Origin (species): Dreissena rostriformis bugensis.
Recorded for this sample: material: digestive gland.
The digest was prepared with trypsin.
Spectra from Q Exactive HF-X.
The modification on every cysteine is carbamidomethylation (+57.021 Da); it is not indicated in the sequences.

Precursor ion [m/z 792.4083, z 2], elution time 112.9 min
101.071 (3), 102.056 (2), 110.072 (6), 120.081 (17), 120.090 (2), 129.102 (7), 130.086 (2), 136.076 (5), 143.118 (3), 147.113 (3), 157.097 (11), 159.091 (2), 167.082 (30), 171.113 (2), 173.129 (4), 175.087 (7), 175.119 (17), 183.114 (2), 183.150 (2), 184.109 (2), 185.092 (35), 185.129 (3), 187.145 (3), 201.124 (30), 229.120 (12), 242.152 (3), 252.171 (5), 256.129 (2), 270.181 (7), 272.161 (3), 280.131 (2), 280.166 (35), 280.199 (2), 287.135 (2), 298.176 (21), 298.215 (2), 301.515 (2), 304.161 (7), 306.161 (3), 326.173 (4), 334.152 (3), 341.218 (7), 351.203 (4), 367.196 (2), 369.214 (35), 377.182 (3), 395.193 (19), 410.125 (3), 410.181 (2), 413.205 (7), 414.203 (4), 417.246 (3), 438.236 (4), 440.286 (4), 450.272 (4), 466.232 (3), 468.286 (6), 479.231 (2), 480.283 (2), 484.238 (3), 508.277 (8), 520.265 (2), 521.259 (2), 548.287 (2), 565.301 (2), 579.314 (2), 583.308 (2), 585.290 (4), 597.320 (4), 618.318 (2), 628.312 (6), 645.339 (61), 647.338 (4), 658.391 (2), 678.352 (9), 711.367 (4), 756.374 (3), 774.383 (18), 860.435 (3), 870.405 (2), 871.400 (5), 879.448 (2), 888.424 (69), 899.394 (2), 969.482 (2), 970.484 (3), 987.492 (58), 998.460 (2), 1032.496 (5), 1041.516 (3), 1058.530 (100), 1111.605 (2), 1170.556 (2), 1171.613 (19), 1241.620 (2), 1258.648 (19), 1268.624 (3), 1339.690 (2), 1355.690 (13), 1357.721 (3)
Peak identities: y1 +R 175.119 | y2 +E 304.161 | y3 +I 417.246 | y4 +M 548.287 | y5 +P 645.339 | y6 +E 774.383 | y7 +N 888.424 | y8 +V 987.492 | y9 +A 1058.530 | y10 +I 1171.613 | y11 +S 1258.648 | y12 +P 1355.690 | y12^2 678.352 | b2 +DL 229.120 | b3 +P 326.173 | b4 +S 413.205 | b6 +IA 597.320 | y2-17 287.135 | y5-17 628.312 | y6-18 756.374 | y7-18 870.405 | y7-17 871.400 | y8-18 969.482 | y9-17 1041.516 | y9-17^2 521.259 | y11-17 1241.620 | b4-18 395.193 | b5-18 508.277 | b6-18 579.314 | a2 201.124 | a3 298.176 | int(AV-28) 143.118 | int(PS-28) 157.097 | int(PS-18) 167.082 | int(AV) 171.113 | int(PS) 185.092 | int(IA) 185.129 | int(SIA) 272.161 | int(PSIA) 369.214 | Imm-E 102.056
Proposed sequence: DLPSIAVNEPMIER
Certainty: secure, 99%
PTMs: none | Theoretical neutral mass: 1582.8025 Da | Precursor error: -0.3 ppm | Intensity explained: 74% | Protein: NADH dehydrogenase [ubiquinone] 1 beta subcomplex subunit 11, mitochondrial (DPMN_017305, A0A9D4S814) | Measured neutral mass: 1582.802 Da